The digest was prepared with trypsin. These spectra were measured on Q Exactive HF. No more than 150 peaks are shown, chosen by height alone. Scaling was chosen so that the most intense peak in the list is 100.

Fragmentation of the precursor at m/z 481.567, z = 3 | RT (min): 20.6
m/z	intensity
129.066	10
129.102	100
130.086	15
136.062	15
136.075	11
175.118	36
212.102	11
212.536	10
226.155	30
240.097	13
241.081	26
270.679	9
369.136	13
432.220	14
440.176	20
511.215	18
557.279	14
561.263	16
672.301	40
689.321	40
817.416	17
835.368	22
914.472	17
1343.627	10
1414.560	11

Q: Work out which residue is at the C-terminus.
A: R, arginine.

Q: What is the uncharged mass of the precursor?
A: With 1.00728 as the proton mass, (m/z − 1.00728) × 3 = 1441.679 Da.

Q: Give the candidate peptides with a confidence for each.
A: QEEAAPKQEQER - very strong, 99%

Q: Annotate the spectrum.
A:
mz,ion
175.12,y1
226.16,int(PK)
240.10,b2-H2O
241.08,b2-NH3
369.14,b3-H2O
432.22,y3
440.18,b4-H2O
511.22,b5-H2O
561.26,y4
672.30,y5-NH3
689.32,y5
817.42,y6
914.47,y7

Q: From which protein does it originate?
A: Uncharacterized protein (ALT_7902, A0AAN4TDK9, Aspergillus lentulus), residues 230 to 241 (shared; other genes: 2).

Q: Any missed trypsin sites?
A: No cut occurred after K7, so the count is 1.

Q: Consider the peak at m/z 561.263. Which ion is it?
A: m/z 561.263 is identified as y4, representing the last 4 residues (EQER), charge 1+.

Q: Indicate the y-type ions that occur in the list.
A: y1, y3, y4, y5, y6 and y7.